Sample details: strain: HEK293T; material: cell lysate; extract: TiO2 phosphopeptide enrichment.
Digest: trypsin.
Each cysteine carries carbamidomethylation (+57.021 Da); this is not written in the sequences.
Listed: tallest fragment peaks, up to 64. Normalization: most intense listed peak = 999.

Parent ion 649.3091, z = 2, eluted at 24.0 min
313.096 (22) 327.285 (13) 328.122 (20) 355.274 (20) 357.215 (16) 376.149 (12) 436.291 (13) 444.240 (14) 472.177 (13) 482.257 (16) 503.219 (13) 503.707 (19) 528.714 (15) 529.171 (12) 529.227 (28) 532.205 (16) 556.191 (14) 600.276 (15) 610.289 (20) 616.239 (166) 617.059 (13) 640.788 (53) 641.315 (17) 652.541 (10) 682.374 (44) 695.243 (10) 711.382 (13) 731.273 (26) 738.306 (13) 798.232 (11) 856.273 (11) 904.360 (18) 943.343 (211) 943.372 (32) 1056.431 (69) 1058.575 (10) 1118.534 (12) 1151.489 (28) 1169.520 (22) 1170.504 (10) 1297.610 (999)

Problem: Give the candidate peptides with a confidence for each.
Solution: KLLPDDPY[Phospho]EK, probability 0.99

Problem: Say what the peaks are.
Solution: b3 at 355.274; y7++ at 472.177; b8-NH3++ at 503.219; y8++ at 528.714; y4 at 616.239; precursor-NH3++ at 640.788; b6 at 682.374; y5 at 731.273; y7 at 943.343; y8 at 1056.431; b9 at 1151.489; y9 at 1169.520; precursor at 1297.610

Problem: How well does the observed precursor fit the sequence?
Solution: Computed m/z 649.3074, giving +2.6 ppm error.